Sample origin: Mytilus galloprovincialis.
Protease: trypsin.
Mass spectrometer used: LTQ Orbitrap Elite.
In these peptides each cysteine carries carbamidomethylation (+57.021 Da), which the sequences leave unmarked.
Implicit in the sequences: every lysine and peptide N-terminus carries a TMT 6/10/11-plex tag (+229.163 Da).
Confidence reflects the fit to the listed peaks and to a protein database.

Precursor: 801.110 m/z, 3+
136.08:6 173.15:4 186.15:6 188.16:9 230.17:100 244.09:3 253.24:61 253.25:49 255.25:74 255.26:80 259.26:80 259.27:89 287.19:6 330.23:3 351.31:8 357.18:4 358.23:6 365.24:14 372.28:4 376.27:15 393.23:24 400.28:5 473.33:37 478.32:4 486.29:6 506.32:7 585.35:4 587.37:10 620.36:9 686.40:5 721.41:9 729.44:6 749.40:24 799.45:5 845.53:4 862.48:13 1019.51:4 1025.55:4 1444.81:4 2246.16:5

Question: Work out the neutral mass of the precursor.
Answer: 2400.308 Da, calculated as (m/z − 1.00728) × 3.

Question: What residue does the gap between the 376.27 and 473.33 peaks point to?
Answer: Here the gap is 97.06, a match for proline (P) with its residue mass of 97.05.

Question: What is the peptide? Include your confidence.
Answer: YINEIYKDSTENPK
Conf.: confident, 99%

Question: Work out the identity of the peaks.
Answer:
- y1, 376.27
- y2, 473.33
- y3, 587.37
- y7, 1019.51
- b1, 393.23
- b2, 506.32
- b3, 620.36
- b4, 749.40
- b5, 862.48
- b6, 1025.55
- y5-H2O, 799.45
- a1, 365.24
- a2, 478.32
- a4, 721.41
- int INE, 357.18
- imm(Y), 136.08
- whole tag, 230.17